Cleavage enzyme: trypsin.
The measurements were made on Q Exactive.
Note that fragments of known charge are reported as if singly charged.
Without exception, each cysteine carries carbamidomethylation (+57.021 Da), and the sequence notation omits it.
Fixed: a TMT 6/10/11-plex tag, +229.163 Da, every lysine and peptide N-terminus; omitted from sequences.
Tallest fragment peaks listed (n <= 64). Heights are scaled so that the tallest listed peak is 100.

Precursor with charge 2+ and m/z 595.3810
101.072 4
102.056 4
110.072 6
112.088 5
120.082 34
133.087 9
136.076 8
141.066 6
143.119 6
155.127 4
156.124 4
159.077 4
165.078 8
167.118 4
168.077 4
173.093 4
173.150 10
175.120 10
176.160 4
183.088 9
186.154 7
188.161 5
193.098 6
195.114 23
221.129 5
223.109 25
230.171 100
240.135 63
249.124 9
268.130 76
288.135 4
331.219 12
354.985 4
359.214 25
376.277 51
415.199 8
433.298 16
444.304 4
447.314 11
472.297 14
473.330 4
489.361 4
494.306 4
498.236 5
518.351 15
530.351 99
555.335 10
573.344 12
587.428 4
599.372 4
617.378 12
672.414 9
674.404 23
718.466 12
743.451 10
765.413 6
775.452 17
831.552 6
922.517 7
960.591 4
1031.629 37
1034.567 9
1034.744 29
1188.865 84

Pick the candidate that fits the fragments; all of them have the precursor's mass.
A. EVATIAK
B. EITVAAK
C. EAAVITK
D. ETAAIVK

Option B, EITVAAK. Tally of matched b and y ions: 5 for A, 10 for B, 3 for C and 3 for D.

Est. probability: 99%
Fragment matches: [(230.171, "tag ion"), (376.277, "y1"), (359.214, "b1"), (518.351, "y3"), (472.297, "b2"), (573.344, "b3"), (331.219, "a1"), (718.466, "y5"), (447.314, "y2"), (555.335, "b3-H2O"), (743.451, "b5"), (672.414, "b4"), (831.552, "y6"), (102.056, "immonium E"), (444.304, "a2")]